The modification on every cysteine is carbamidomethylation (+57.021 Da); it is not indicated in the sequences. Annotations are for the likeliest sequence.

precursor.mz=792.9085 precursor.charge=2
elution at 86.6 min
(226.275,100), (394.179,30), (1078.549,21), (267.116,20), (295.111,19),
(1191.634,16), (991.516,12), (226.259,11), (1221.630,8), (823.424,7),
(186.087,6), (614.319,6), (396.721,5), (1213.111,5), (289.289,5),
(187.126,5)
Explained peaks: 823.424 -> y7 | 991.516 -> y9 | 1078.549 -> y10 | 1191.634 -> y11 | 295.111 -> b2 | 394.179 -> b3 | 267.116 -> a2 | 186.087 -> internal AN
Interpretation: M(+15.99)FVLSPANIYNATK, probability 90%
PTMs: oxidation on M1
Theoretical neutral mass: 1583.8018 Da
Intensity explained: 47%
Cleavages seen: 5 of 13
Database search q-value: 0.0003
Protein: 50S ribosomal protein L35 (CHLRE_04g217932v5, A8JEP1)
Species: Chlamydomonas reinhardtii
Measured neutral mass: 1583.802 Da
Stretches of unproven order: M1-F2, P6-A7, N8-K14

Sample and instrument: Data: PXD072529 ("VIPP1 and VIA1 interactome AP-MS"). Species in the dataset: Synechocystis sp. PCC 6803 and Chlamydomonas reinhardtii. Recorded for this sample: extract: co-immunoprecipitation eluate, in-gel trypsin digest. Protease used: trypsin. The technique used to fragment the peptides was HCD.